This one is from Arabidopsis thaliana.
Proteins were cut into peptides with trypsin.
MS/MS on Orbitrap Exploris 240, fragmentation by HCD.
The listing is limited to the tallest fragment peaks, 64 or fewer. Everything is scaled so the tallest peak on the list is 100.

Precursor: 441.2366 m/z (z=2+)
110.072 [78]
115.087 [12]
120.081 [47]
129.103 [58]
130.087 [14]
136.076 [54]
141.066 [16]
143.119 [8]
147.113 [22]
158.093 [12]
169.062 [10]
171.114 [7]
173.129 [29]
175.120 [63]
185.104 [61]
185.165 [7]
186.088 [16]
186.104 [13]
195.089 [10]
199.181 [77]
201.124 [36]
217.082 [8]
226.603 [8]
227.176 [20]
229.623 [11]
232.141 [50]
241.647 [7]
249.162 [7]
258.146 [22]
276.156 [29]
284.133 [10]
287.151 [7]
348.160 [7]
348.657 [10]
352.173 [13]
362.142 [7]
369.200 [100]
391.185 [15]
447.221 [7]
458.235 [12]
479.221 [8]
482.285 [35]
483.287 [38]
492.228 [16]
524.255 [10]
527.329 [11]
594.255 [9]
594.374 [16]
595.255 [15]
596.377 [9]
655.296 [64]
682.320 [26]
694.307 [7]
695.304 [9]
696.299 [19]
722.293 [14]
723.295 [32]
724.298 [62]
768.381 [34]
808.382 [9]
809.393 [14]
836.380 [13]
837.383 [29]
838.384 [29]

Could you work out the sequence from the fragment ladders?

With a charge of 2+, the precursor at m/z 441.2366 amounts to 880.459 Da as a neutral molecule.

The y ladder begins at 19.018 (water plus a proton) and is read from the C-terminus:
y1 147.113: +128.095 = K
y2 276.156: +129.043 = E
y3 391.185: +115.029 = D
y4 492.228: +101.043 = T
y5 655.296: +163.068 = Y
y6 768.381: +113.085 = L/I
From the final y ion to the full peptide (MH+): 113.08 = L/I

The matched peptide reads ILYTDEK and has a calculated mass of 880.454 Da. Telling L from I takes more than these masses.

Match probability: 0.99
Labelled peaks:
129.103	y1-H2O
130.087	y1-NH3
136.076	Imm-Y
147.113	y1
199.181	a2
227.176	b2
258.146	y2-H2O
276.156	y2
391.185	y3
492.228	y4
655.296	y5
768.381	y6